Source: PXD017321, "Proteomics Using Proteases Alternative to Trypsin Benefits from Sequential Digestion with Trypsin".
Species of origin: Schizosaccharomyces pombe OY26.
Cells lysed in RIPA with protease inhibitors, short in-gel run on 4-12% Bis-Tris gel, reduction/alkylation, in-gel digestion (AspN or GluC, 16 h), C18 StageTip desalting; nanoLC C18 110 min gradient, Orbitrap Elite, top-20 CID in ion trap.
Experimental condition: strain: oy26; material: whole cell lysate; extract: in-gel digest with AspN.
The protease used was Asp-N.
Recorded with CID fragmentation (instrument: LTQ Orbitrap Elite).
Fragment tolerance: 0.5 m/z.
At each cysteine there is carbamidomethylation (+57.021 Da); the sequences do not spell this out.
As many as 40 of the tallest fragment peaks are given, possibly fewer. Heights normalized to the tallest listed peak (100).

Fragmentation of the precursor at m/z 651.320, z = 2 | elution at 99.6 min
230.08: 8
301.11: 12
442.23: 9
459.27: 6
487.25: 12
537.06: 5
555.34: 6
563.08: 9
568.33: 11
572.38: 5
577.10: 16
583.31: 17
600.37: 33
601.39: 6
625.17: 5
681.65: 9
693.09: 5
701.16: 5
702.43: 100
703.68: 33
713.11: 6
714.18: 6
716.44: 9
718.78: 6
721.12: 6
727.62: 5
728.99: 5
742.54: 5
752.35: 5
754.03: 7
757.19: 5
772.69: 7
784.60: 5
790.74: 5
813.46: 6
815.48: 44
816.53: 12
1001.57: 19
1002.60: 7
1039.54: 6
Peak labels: {"y6": 702.43, "y7 +L": 815.48, "y8 +W": 1001.57, "y9++ +A": 537.06, "b2 +DN": 230.08, "b3 +A": 301.11, "b4 +W": 487.25, "b5 +L": 600.37, "b9": 1039.54, "b10++ +L": 577.10, "b5-NH3": 583.31, "a4": 459.27, "a5": 572.38, "b5 isotope": 601.39, "y7 isotope": 816.53, "y8 isotope": 1002.60}
Peptide: DNAWLPRGELM (confident, 99%)
Modified residues: none; Monoisotopic mass: 1300.6234 Da; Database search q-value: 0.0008; Protein: Elongation factor 3 (tef3, O94489); Precursor neutral mass: 1300.625 Da; Peptide ends: one end was not made by the enzyme